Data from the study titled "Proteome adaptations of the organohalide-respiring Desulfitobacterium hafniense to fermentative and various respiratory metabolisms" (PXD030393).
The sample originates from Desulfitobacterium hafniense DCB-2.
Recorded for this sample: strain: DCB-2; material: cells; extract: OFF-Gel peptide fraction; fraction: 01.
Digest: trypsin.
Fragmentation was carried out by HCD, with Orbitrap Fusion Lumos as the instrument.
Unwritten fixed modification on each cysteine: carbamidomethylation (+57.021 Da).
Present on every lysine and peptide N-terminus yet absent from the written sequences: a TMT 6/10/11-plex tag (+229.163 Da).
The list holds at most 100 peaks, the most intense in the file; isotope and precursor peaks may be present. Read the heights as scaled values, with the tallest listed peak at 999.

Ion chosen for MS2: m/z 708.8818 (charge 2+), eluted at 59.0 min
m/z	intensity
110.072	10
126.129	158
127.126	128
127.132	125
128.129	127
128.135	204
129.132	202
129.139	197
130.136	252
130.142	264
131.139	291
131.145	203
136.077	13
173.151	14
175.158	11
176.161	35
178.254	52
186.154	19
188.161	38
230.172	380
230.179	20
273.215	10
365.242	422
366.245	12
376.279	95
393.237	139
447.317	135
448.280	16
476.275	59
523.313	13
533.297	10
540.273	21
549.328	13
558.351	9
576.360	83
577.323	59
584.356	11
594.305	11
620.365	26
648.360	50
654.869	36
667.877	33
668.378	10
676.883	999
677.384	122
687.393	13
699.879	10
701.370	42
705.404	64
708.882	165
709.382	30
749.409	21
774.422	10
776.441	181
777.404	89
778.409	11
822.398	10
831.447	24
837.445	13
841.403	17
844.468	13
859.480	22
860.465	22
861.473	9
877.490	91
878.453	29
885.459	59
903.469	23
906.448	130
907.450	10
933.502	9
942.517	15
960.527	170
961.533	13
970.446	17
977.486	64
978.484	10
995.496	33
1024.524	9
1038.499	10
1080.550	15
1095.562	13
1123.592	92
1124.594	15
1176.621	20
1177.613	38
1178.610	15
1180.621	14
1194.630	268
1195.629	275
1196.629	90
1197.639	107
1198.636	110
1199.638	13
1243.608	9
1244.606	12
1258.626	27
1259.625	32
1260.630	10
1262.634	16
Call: YM(ox)TAEEAK
Confidence: very high, 99%
Modifications: oxidation on M2; Calculated mass: 1415.7372 Da; Intensity explained: 76%; Bond coverage: 7 of 7; Taxon: Desulfitobacterium hafniense; Measured neutral mass: 1415.749 Da; Stretches of unproven order: none
Ion assignments: 376.279 y1; 447.317 y2; 576.360 y3; 705.404 y4; 776.441 y5; 877.490 y6; 1024.524 y7; 393.237 b1; 540.273 b2; 841.403 b5; 970.446 b6; 558.351 y3-H2O; 687.393 y4-H2O; 859.480 y6-H2O; 860.465 y6-NH3; 960.527 y7-CH4SO; 476.275 b2-CH4SO; 577.323 b3-CH4SO; 648.360 b4-CH4SO; 777.404 b5-CH4SO; 906.448 b6-CH4SO; 977.486 b7-CH4SO; 365.242 a1; 676.883 precursor-CH4SO(2+); 699.879 precursor-H2O(2+); 708.882 precursor(2+); 136.077 Y immonium; 230.172 whole tag; 126.129 reporter; 127.126 reporter; 127.132 reporter; 128.129 reporter; 128.135 reporter; 129.132 reporter; 129.139 reporter; 130.136 reporter; 130.142 reporter; 131.139 reporter; 131.145 reporter; 366.245 a1 isotope; 677.384 precursor-CH4SO(2+) isotope; 709.382 precursor(2+) isotope; 778.409 b5-CH4SO isotope; 861.473 y6-NH3 isotope; 907.450 b6-CH4SO isotope; 961.533 y7-CH4SO isotope; 978.484 b7-CH4SO isotope